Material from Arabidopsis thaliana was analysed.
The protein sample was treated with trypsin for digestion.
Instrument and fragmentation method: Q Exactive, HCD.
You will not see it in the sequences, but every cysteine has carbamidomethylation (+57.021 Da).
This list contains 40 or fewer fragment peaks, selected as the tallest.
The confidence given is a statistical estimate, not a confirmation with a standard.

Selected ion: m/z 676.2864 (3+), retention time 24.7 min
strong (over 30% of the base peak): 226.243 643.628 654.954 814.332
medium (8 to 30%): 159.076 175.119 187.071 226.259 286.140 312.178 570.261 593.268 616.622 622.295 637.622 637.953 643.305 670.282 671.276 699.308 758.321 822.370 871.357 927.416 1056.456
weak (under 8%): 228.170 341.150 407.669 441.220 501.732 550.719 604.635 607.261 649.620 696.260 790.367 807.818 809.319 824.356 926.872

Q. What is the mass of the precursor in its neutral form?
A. It is 2025.837 Da, since (m/z − 1.00728) × 3 gives that value.

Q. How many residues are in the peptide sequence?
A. It contains 16 residues.

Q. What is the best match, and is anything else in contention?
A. {"DAVKS[+79.9663]DKM[+15.9949]EIDEEEHR": 0.99}

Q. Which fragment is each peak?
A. a2 at 159.076, y1 at 175.119, b2 at 187.071, int. VK at 228.170, b3 at 286.140, y2 at 312.178, y5-18^2+ at 341.150, y6^2+ at 407.669, y3 at 441.220, b9-98^2+ at 501.732, b9^2+ at 550.719, y4 at 570.261, b10^2+ at 607.261, prec-98^3+ at 643.628, prec-64^3+ at 654.954, prec-18^3+ at 670.282, b6 at 696.260, y5 at 699.308, y12-98^2+ at 758.321, y6 at 814.332, y13-98^2+ at 822.370, b7 at 824.356, y13^2+ at 871.357, b15^2+ at 926.872, y7 at 927.416, y8 at 1056.456

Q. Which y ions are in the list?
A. y1, y2, y3, y4, y5, y6, y7, y8 and y13.

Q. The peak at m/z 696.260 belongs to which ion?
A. m/z 696.260 corresponds to b6, i.e. the first 6 residues (DAVKSD), charge 1+.

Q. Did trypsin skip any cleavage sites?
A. The chain stayed uncut after K4 and K7, which makes 2.

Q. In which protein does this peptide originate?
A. cyclin-dependent kinase (AT9943_LOCUS4874, A0A7G2E4R9), residues 346 to 361; the same sequence is also encoded elsewhere (other genes: 4).